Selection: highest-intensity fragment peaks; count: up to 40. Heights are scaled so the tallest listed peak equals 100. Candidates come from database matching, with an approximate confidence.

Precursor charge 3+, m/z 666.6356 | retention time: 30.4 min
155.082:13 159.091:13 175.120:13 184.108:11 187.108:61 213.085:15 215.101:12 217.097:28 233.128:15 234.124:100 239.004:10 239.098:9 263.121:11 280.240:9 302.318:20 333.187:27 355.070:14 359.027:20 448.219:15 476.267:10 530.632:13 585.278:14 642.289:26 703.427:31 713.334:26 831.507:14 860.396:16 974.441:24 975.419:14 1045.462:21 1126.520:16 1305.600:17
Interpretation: NFYGPGGPYANFAGHDASR
Probability correct: 99%
Calculated monoisotopic mass: 1996.8816 Da | Error: +1.7 ppm | Intensity explained: 47% | Backbone bonds with an ion: 10 of 18 | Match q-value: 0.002 | Measured neutral mass: 1996.885 Da
Labelled peaks: 155.082 -> int. GP; 175.120 -> y1; 234.124 -> a2; 333.187 -> y3; 448.219 -> y4; 585.278 -> y5; 642.289 -> y6; 713.334 -> y7; 860.396 -> y8; 974.441 -> y9; 1045.462 -> y10; 1305.600 -> y12

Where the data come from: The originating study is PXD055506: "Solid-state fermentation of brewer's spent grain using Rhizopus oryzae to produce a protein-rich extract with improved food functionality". The study's record names Hordeum vulgare and Rhizopus arrhizus. Brewer's spent grain, a brewing side stream, was fermented in solid state with the edible fungus Rhizopus oryzae to make a protein-rich extract for food use. Proteomics characterised the protein composition of raw and fermented spent grain and of protein extracts made from fermented and non-fermented grain, including different fermentation times. Cleavage enzyme: trypsin. Fragmentation by HCD; spectra measured on Q Exactive HF.